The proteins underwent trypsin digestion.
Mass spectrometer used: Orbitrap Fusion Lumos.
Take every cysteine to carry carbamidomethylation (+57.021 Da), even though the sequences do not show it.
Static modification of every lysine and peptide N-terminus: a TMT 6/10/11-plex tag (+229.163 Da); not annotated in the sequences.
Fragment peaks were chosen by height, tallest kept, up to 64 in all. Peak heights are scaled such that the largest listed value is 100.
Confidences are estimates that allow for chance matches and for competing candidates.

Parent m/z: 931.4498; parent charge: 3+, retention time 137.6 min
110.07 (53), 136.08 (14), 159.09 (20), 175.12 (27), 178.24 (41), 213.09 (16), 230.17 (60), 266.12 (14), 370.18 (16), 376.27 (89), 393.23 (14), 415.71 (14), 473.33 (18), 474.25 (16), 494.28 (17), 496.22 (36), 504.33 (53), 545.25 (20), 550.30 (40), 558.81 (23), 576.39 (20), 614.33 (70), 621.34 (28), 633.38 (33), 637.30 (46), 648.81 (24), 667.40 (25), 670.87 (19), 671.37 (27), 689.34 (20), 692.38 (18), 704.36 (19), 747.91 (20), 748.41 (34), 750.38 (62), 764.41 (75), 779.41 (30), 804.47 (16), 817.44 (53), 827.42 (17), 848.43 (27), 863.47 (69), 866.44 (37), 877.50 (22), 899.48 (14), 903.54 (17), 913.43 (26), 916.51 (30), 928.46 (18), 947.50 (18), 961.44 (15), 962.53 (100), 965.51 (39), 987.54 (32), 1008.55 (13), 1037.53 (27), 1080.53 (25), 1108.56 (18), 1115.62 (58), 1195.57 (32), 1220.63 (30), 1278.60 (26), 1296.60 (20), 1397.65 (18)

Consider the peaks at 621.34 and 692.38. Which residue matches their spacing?
The separation is 71.04, consistent with alanine (A) at residue mass 71.04.

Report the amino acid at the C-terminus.
K, that is, lysine.

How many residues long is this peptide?
21 residues long.

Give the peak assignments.
136.08: imm. Y, 230.17: intact tag, 376.27: y1, 393.23: b1, 504.33: y2, 621.34: b3, 633.38: y3, 692.38: b4, 764.41: y4, 779.41: b5, 848.43: b6-H2O, 866.44: b6, 877.50: y5, 947.50: b7-H2O, 965.51: b7, 1037.53: y6, 1080.53: b8, 1108.56: y7, 1195.57: b9, 1278.60: b10-H2O, 1296.60: b10, 1397.65: y10

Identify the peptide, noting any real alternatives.
#1 YLDASSVDDTVDSSACIMEQK, very strong, 99%
Probably mixed in: EYDLIVHQLATYPDVNNSIK [z=3] - 576.39: y3, 637.30: b3, 750.38: b4, 804.47: y5, 863.47: b5, 903.54: y6, 962.53: b6, 1115.62: y8